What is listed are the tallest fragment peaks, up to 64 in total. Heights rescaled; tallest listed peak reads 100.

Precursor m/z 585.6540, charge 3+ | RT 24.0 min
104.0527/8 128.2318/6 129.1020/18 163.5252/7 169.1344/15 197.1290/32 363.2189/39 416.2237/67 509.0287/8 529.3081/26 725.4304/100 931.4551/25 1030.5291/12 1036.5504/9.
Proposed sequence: AKETMIEAGVPVIPGSR
Estimated probability: 0.90
Alternative assignments: none in contention
Mods: none | Precursor mass error: +0.3 ppm | Intensity explained: 87% | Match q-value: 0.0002 | Source protein: Biotin carboxylase (accC, A0A4P9C605) | Stretches of unproven order: A1-G9, P11-V12, P14-R17
Marked peaks: imm(M) at 104.05 | int VP-CO at 169.13 | int VP at 197.13 | y7++ at 363.22 | y4 at 416.22 | y5 at 529.31 | y7 at 725.43 | b9 at 931.46 | b10 at 1030.53

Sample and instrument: organism=Eubacterium maltosivorans. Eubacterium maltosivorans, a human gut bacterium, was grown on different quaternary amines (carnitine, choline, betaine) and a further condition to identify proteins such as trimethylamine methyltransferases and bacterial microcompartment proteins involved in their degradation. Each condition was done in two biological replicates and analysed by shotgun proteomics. The sample: material: cells; medium: basal medium with 2.5 g/L peptone and 2.5 g/L yeast extract; time: late exponential phase. Digestion of the proteins employed trypsin. These are HCD spectra acquired on Orbitrap Exploris 480.